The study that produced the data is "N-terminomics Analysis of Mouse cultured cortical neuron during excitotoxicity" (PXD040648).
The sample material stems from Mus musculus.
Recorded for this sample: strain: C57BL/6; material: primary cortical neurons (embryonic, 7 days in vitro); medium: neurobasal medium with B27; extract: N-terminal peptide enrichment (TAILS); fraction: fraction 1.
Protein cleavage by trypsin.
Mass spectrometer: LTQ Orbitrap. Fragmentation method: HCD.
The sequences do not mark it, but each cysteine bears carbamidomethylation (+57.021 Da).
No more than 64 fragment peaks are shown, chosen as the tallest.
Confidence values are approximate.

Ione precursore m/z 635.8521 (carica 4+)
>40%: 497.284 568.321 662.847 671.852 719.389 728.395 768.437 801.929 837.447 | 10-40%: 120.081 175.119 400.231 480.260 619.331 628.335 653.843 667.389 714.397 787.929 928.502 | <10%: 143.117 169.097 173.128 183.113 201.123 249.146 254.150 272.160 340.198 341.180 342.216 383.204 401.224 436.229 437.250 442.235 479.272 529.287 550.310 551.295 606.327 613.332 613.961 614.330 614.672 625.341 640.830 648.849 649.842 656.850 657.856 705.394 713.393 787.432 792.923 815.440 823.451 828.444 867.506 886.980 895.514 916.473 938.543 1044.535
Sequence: GAGK[Dimethyl]EAAGK[Dimethyl]SSGPTSLFAVTVAPPGAR
P(correct): 85%
Precursor error: +1.4 ppm; Species: Mus musculus; Measured neutral mass: 2539.379 Da
Fragment ions: [(120.08, "Imm-F"), (169.10, "int(AP)"), (173.13, "int(SL-CO)"), (175.12, "y1"), (183.11, "int(SL-H2O)"), (201.12, "int(SL)"), (249.15, "y5^2+"), (254.15, "int(AVT-H2O)"), (272.16, "int(AVT)"), (342.22, "b4"), (383.20, "y4-NH3"), (400.23, "y4"), (480.26, "y5-NH3"), (497.28, "y5"), (529.29, "b12^2+"), (551.30, "y6-NH3"), (568.32, "y6"), (613.33, "b7"), (619.33, "b14-H2O^2+"), (625.34, "b20^3+"), (628.34, "b14^2+"), (662.85, "b15-H2O^2+"), (667.39, "y7"), (671.85, "b15^2+"), (714.40, "b23^3+"), (719.39, "b16-H2O^2+"), (728.40, "b16^2+"), (768.44, "y8"), (792.92, "b17-H2O^2+"), (801.93, "b17^2+"), (837.45, "b18^2+"), (867.51, "y9"), (886.98, "b19^2+"), (928.50, "b20-H2O^2+"), (938.54, "y10")]